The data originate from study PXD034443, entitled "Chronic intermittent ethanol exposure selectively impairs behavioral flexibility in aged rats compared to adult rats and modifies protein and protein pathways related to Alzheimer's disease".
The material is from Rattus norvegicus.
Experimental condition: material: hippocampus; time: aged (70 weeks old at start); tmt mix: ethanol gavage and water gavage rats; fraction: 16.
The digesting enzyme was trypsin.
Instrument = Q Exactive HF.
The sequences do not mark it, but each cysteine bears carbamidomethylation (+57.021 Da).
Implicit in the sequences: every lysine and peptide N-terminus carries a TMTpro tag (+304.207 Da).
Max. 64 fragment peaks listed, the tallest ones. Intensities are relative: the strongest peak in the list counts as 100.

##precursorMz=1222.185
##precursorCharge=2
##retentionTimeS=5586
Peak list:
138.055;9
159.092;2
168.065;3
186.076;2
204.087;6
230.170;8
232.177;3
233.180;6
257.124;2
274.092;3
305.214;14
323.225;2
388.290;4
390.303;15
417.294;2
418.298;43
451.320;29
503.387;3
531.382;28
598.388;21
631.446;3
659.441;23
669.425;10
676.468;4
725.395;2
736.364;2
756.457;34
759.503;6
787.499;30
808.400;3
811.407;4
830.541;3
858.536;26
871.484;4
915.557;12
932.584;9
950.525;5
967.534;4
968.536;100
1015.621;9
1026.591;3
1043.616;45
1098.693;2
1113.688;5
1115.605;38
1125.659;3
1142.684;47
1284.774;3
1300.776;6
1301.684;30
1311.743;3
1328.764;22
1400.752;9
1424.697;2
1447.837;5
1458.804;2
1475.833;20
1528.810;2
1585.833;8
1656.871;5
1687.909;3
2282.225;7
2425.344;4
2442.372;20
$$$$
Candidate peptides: {"IIQQAGQVWFPDSAFK": "99%"}
Modifications: only the fixed ones | Chemical formula: C103[13C]14H177N23[15N]4O29 | Monoisotopic mass: 2442.3557 Da | Matched intensity: 85% | Backbone bonds with an ion: 15 of 15 | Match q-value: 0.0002 | Precursor neutral mass: 2442.355 Da | Order taken from the database: none
Labelled peaks: {"968.536": "y6", "1142.684": "b8", "1043.616": "b7", "418.298": "b1", "1115.605": "y7", "756.457": "y4", "787.499": "b4", "1301.684": "y8", "451.320": "y1", "531.382": "b2", "858.536": "b5", "659.441": "b3", "1328.764": "b9", "598.388": "y2", "1475.833": "b10", "390.303": "a1", "305.214": "whole tag", "915.557": "b6", "669.425": "y3", "1400.752": "y9", "1015.621": "a7", "1585.833": "y11", "759.503": "a4", "1300.776": "a9", "1656.871": "y12", "950.525": "y6-18", "1447.837": "a10", "871.484": "y5", "1125.659": "b8-17", "631.446": "a3", "1311.743": "b9-17", "1026.591": "b7-17", "830.541": "a5", "503.387": "a2", "1687.909": "b12", "1458.804": "b10-17", "257.124": "int(QQ)", "1528.810": "y10", "159.092": "imm. W"}